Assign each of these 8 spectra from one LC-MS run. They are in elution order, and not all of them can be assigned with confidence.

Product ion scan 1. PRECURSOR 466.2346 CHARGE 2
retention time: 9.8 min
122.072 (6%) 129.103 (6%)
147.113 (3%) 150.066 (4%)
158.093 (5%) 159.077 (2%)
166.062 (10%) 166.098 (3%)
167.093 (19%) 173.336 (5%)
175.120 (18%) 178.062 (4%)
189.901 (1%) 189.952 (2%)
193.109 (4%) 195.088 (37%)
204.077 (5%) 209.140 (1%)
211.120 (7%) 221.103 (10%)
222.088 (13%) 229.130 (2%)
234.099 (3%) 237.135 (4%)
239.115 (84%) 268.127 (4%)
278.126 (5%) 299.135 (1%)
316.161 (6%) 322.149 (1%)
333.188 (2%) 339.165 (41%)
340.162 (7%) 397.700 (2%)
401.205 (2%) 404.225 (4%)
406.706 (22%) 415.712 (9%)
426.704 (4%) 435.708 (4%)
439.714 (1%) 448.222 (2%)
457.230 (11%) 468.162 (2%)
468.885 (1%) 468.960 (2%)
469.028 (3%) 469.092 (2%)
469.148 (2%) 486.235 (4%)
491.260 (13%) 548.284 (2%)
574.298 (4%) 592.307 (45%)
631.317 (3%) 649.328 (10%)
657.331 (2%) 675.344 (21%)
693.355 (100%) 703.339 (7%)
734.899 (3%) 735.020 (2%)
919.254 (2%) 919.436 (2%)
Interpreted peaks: y1 = 175.120; y3 = 333.188; y4 = 404.225; y5 = 491.260; y6 = 592.307; y7 = 693.355; y8²⁺ = 415.712; b2 = 239.115; b3 = 340.162; y1-NH3 = 158.093; y2-NH3 = 229.130; y3-NH3 = 316.161; y6-H2O = 574.298; y7-H2O = 675.344; y8-H2O²⁺ = 406.706; b2-H2O = 221.103; b3-H2O = 322.149; a2 = 211.120; p-H2O²⁺ = 457.230; SA internal = 159.077
Match: THTTSASAR - 99%
Modified residues: none

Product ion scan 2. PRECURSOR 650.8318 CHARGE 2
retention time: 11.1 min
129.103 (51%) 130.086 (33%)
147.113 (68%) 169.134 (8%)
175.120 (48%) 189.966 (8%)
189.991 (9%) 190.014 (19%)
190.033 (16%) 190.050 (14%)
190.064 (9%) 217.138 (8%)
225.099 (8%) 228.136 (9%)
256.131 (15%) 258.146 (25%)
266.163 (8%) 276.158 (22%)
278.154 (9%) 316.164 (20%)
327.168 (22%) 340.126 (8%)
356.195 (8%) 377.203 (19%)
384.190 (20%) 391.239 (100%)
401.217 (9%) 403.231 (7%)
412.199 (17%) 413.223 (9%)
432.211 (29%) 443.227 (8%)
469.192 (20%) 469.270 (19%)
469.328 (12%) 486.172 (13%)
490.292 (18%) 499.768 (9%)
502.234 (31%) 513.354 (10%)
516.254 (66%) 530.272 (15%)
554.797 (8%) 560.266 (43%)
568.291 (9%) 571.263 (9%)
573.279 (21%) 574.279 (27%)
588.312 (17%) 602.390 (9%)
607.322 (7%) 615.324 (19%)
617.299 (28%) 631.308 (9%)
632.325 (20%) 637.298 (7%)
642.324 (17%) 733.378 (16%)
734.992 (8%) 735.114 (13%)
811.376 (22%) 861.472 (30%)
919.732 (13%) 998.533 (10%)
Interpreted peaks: y1 = 147.113; y2 = 276.158; y3 = 377.203; y4 = 490.292; y6 = 733.378; y7 = 861.472; y8 = 998.533; y8²⁺ = 499.768; y10²⁺ = 607.322; b5 = 568.291; b7 = 811.376; y1-H2O = 129.103; y1-NH3 = 130.086; y2-H2O = 258.146; y9-H2O²⁺ = 554.797; p-NH3²⁺ = 642.324
Match: SSQHKQDLTEK - 99%
Modified residues: none

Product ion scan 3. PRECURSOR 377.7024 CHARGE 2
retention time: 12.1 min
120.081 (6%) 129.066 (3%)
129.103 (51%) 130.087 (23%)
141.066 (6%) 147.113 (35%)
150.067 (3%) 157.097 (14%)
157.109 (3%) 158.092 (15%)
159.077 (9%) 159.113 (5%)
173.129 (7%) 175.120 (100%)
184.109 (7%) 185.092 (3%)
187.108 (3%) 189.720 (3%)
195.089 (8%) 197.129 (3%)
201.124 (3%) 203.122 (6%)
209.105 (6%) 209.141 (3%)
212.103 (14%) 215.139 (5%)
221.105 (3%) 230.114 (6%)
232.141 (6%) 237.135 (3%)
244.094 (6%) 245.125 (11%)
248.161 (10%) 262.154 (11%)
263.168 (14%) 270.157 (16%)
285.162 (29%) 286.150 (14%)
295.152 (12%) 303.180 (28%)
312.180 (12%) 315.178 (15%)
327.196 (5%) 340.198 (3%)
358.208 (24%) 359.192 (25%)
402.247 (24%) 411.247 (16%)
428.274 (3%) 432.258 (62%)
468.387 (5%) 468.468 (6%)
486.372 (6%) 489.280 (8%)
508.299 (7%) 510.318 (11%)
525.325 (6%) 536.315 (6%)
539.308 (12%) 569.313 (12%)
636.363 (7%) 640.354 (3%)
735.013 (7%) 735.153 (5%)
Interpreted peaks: y1 = 175.120; y2 = 262.154; y4 = 432.258; y5 = 569.313; y5²⁺ = 285.162; y6 = 640.354; y1-H2O = 157.109; y2-NH3 = 245.125; y3-NH3 = 358.208; a3 = 158.092
Match: GGAHGLSR - 98%
Modified residues: none

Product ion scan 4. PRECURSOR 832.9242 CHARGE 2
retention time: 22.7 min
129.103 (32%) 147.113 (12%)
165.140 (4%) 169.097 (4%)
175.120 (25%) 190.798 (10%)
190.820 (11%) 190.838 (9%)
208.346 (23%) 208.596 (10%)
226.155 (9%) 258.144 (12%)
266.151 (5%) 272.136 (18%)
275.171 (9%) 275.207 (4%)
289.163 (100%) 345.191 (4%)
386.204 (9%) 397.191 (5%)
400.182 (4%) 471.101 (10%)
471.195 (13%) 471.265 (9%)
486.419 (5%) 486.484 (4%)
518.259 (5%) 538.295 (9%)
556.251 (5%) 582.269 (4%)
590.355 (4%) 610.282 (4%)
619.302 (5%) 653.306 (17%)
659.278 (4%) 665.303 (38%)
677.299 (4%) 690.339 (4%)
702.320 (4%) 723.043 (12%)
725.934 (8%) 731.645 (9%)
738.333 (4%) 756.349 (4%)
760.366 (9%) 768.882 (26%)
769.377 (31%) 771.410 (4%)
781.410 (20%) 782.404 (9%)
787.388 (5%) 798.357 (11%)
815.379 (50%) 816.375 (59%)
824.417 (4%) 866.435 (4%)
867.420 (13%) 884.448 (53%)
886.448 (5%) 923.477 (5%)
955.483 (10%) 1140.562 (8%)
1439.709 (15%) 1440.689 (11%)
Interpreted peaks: y1 = 147.113; y2 = 275.171; y4 = 518.259; y5 = 619.302; y6 = 690.339; y7 = 787.388; y8 = 884.448; y9 = 955.483; y11 = 1140.562; y14 = 1439.709; y15²⁺ = 768.882; b2 = 226.155; b8 = 781.410; y1-H2O = 129.103; y2-NH3 = 258.144; y3-H2O = 386.204; y7-H2O = 769.377; y8-H2O = 866.435; y8-NH3 = 867.420; y15-NH3²⁺ = 760.366; p-NH3²⁺ = 824.417; PPA internal = 266.151; PPAM internal = 397.191; PAMGQA internal = 556.251; PPAMGQ internal = 582.269; PPATNE internal = 610.282
Match: KPPAMGQAPPATNEQK - 99%
Modified residues: none

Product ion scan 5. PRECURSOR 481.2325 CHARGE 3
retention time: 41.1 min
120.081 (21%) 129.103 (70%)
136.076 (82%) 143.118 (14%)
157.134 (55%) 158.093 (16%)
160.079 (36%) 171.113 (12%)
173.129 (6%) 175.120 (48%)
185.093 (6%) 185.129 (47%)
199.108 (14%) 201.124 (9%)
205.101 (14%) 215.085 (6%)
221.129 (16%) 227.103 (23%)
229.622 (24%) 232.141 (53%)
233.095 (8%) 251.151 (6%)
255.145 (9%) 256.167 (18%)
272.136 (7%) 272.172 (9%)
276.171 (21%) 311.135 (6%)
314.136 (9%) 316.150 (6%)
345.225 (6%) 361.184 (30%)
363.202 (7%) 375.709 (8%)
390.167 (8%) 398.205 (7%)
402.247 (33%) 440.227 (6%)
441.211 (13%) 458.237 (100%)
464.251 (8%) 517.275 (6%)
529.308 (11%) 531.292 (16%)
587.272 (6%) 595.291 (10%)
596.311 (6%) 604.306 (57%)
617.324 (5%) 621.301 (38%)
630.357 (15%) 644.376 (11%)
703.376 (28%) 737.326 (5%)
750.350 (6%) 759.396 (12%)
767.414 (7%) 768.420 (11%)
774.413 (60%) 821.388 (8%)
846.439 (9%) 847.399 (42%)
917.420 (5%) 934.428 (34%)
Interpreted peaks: y1 = 175.120; y2 = 232.141; y3 = 361.184; y4 = 458.237; y4²⁺ = 229.622; y5 = 621.301; y6 = 750.350; y7 = 847.399; y8 = 934.428; b2 = 233.095; b5 = 595.291; b7 = 821.388; y1-NH3 = 158.093; y4-H2O = 440.227; y4-NH3 = 441.211; b2-H2O = 215.085; a2 = 205.101; SP internal = 185.093; PE-CO internal = 199.108; PE internal = 227.103; FK internal = 276.171; SPE internal = 314.136; FKS internal = 363.202; PEY internal = 390.167; TFKS internal = 464.251; imm. F = 120.081; imm. Y = 136.076
Match: MTFKSPEYPEGR - 99%
Modified residues: none
Likely co-fragmented peptide: ALAVSDLNR (2+, m/z 479.77): b2 = 185.129; b3 = 256.167; y3 = 402.247; y4 = 517.275; y5 = 604.306; y6 = 703.376; y7 = 774.413

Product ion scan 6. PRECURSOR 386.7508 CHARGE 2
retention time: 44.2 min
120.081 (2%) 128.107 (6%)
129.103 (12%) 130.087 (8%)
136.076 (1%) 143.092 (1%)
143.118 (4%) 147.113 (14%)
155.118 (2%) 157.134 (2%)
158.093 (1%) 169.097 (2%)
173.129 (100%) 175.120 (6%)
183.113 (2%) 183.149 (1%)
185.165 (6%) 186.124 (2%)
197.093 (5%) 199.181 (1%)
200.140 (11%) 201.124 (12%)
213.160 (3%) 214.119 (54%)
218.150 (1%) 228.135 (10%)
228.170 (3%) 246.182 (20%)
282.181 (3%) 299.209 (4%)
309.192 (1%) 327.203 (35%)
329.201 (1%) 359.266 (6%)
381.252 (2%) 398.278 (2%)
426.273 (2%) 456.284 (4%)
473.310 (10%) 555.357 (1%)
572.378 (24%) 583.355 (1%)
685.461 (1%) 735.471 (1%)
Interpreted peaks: y1 = 147.113; y2 = 246.182; y3 = 359.266; y4 = 473.310; y5 = 572.378; y6 = 685.461; b2 = 201.124; y1-H2O = 129.103; y1-NH3 = 130.087; y2-H2O = 228.170; y4-NH3 = 456.284; y5-NH3 = 555.357; b2-H2O = 183.113; b3-H2O = 282.181; a2 = 173.129; LV-CO internal = 185.165; VN-CO internal = 186.124; NI-CO internal = 200.140; LV internal = 213.160; VN internal = 214.119; NI internal = 228.135; LVN internal = 327.203; VNIV internal = 426.273
Match: SLVNIVK - 99%
Modified residues: none

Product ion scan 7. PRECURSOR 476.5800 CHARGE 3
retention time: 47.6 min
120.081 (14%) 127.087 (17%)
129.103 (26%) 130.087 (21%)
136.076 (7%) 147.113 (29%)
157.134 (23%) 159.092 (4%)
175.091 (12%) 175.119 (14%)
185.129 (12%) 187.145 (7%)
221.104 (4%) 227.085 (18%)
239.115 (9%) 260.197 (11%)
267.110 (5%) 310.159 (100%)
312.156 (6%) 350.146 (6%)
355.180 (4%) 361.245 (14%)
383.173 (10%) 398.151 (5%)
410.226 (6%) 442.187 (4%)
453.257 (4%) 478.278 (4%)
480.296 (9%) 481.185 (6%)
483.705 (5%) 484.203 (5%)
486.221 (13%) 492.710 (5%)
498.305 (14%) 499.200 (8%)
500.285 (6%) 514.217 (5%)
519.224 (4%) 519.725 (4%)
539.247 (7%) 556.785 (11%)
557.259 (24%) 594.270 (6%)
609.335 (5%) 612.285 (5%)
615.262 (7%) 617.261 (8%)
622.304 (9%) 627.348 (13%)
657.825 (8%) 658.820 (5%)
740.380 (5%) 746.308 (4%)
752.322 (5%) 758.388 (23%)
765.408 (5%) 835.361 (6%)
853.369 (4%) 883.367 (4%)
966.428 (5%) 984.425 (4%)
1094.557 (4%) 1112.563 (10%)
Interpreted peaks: y1 = 147.113; y2 = 260.197; b5 = 594.270; b7 = 853.369; y1-H2O = 129.103; y1-NH3 = 130.087; b7-H2O = 835.361; imm. Y = 136.076
Match: SLTEYMQSVELK - 65%; or GFWFDAEITTLK - 15%
More than one sequence is compatible with the scan.

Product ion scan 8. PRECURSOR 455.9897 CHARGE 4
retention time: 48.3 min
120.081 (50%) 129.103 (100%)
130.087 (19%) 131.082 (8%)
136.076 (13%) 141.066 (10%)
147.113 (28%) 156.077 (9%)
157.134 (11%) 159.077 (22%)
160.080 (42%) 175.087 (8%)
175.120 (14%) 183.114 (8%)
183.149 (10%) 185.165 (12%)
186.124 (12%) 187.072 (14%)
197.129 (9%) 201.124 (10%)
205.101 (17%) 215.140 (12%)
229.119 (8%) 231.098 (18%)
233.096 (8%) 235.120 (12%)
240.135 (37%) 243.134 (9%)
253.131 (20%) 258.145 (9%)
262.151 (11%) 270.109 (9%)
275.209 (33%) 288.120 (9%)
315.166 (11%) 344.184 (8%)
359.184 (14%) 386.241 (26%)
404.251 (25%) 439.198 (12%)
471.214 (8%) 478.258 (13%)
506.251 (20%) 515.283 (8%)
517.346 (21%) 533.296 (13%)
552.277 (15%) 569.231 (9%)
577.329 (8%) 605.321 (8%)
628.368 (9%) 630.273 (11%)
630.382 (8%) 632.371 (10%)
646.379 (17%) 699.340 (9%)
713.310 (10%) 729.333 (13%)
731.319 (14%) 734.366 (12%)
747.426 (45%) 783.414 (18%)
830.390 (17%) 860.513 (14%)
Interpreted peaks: y1 = 147.113; y2 = 275.209; y3 = 404.251; y5 = 646.379; y6 = 747.426; y7 = 860.513; b2 = 233.096; y1-H2O = 129.103; y1-NH3 = 130.087; y3-H2O = 386.241; y5-H2O = 628.368; a2 = 205.101; TGE-H2O internal = 270.109; TGE internal = 288.120; EGK internal = 315.166; ITE internal = 344.184
Match: MTGEEGKEVITEIEKK - 90%
Modified residues: none

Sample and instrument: This sample is of Homo sapiens origin. Tandem affinity purification-mass spectrometry was used to find proteins bound to RIF1, a DNA end-joining factor acting downstream of 53BP1. SFB-tagged endogenous RIF1 (CRISPR knock-in) was purified from soluble and chromatin fractions of 293T cells. Reverse purifications used overexpressed SFB-tagged ASF1A or ASF1B. Experimental condition: strain: HEK293T; material: cells; genotype: SFB tag knock-in at endogenous RIF1 N-terminus; treatment: bait: SFB-RIF1; extract: soluble fraction, tandem affinity purification. Enzymatic digestion was performed using trypsin. Measured on Q Exactive HF (HCD).